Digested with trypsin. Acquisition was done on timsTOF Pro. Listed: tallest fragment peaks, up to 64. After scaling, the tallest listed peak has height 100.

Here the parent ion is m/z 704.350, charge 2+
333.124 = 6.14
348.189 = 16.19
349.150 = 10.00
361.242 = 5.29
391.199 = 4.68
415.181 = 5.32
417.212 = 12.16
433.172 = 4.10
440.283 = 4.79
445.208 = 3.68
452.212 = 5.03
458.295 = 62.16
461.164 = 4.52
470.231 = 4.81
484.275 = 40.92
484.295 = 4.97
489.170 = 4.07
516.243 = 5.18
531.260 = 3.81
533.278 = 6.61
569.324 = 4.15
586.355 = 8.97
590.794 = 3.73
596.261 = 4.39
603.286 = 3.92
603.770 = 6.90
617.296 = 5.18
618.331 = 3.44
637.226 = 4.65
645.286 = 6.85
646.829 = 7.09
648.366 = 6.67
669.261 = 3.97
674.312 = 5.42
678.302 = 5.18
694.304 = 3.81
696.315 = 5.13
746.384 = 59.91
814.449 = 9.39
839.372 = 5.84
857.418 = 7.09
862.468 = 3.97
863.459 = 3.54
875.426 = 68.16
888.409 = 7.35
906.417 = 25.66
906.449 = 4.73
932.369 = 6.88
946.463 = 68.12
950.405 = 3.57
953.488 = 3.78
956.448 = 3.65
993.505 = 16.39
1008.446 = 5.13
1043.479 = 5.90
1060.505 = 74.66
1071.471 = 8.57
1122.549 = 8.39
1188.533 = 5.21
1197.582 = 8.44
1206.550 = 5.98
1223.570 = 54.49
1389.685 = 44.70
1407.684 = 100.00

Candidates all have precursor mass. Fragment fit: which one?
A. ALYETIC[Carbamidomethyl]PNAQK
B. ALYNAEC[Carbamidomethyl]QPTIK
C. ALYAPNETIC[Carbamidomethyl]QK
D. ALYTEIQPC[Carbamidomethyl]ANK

B: ALYNAEC[Carbamidomethyl]QPTIK. Match counts for b and y ions: 3 for A, 10 for B, 3 for C and 3 for D.

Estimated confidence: secure, 99%
Peaks accounted for: 348.19: b3, 349.15: internal YNA, 361.24: y3, 391.20: internal LYN, 440.28: y4-H2O, 445.21: b4-NH3, 458.30: y4, 516.24: b5-NH3, 569.32: y5-NH3, 586.36: y5, 603.29: y10-H2O(2+), 603.77: y10-NH3(2+), 645.29: b6-NH3, 746.38: y6, 857.42: y7-H2O, 875.43: y7, 946.46: y8, 950.41: b8, 1043.48: y9-NH3, 1060.51: y9, 1206.55: y10-NH3, 1223.57: y10, 1407.68: precursor